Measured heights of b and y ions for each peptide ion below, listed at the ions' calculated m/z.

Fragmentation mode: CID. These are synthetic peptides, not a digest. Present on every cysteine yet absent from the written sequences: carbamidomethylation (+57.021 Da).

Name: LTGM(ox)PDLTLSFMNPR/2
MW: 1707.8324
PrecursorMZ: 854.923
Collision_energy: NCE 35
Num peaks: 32
272.160 17 b_3
272.172 17 y_2
386.215 13 y_3
419.196 21 b_4
432.723 7 y_7++
483.247 8 y_8++
516.249 5 b_5
517.255 11 y_4
597.303 6 y_10++
631.276 16 b_6
645.829 14 y_11++
664.324 33 y_5
719.347 12 y_12++
744.360 18 b_7
747.858 17 y_13++
751.356 42 y_6
798.381 13 y_14++
845.407 9 b_8
864.440 15 y_7
958.491 13 b_9
965.487 39 y_8
1045.523 7 b_10
1078.571 15 y_9
1192.592 6 b_11
1193.598 10 y_10
1290.651 100 y_11
1323.632 7 b_12
1437.675 12 b_13
1437.687 12 y_12
1494.708 2 y_13
1534.728 4 b_14
1595.756 1 y_14

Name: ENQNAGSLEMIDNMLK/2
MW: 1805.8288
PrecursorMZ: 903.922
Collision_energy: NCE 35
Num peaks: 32
260.197 1 y_2
372.151 2 b_3
391.237 4 y_3
486.194 2 b_4
497.241 1 y_8++
505.280 16 y_4
557.231 9 b_5
597.299 5 y_10++
614.253 2 b_6
620.307 59 y_5
661.328 1 y_12++
701.285 3 b_7
718.350 1 y_13++
733.391 31 y_6
782.379 16 y_14++
814.369 6 b_8
839.400 3 y_15++
864.432 52 y_7
943.412 6 b_9
993.474 55 y_8
1074.452 5 b_10
1106.558 40 y_9
1187.536 15 b_11
1193.590 26 y_10
1250.612 100 y_11
1302.563 7 b_12
1321.649 30 y_12
1416.606 3 b_13
1435.692 20 y_13
1547.646 4 b_14
1563.750 2 y_14
1660.731 6 b_15

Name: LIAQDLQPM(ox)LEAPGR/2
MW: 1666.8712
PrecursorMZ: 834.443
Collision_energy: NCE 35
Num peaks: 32
232.140 1 y_2
298.213 1 b_3
329.193 19 y_3
395.200 1 y_7++
400.230 16 y_4
426.271 2 b_4
443.726 1 y_8++
507.755 1 y_9++
529.273 6 y_5
541.298 6 b_5
564.298 1 y_10++
642.357 4 y_6
654.382 12 b_6
685.840 3 y_12++
721.359 7 y_13++
777.901 1 y_14++
782.441 30 b_7
789.392 1 y_7
879.493 1 b_8
886.445 100 y_8
1014.504 20 y_9
1026.529 2 b_9
1127.588 7 y_10
1139.613 3 b_10
1242.615 7 y_11
1268.656 10 b_11
1339.693 17 b_12
1370.673 1 y_12
1436.745 1 b_13
1441.710 2 y_13
1493.767 1 b_14
1554.794 1 y_14

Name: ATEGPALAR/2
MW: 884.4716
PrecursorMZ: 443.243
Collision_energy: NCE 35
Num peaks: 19
173.092 29 b_2
175.119 5 y_1
246.156 38 y_2
264.169 4 y_5++
292.679 1 y_6++
302.135 7 b_3
357.201 32 y_7++
359.156 30 b_4
359.240 30 y_3
407.725 21 y_8++
430.277 2 y_4
456.209 1 b_5
527.246 65 b_6
527.330 65 y_5
584.352 92 y_6
640.330 9 b_7
711.367 4 b_8
713.394 100 y_7
814.442 1 y_8

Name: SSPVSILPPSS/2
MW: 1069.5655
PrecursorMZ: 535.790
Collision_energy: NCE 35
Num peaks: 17
175.071 2 b_2
193.082 1 y_2
272.124 2 b_3
290.135 1 y_3
371.193 8 b_4
387.187 100 y_4
458.225 4 b_5
500.271 45 y_5
571.309 22 b_6
613.356 2 y_6
684.393 66 b_7
700.388 12 y_7
781.445 1 b_8
799.456 1 y_8
878.498 1 b_9
896.509 7 y_9
983.541 1 y_10

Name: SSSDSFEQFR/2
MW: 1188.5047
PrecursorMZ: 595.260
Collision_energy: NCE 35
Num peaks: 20
175.071 22 b_2
175.119 22 y_1
262.103 3 b_3
322.187 50 y_2
363.682 1 y_5++
377.130 26 b_4
450.246 50 y_3
464.162 27 b_5
508.228 82 y_8++
551.744 20 y_9++
579.289 100 y_4
611.231 17 b_6
726.357 81 y_5
740.273 21 b_7
813.389 91 y_6
868.332 27 b_8
928.416 42 y_7
1015.400 94 b_9
1015.448 94 y_8
1102.480 1 y_9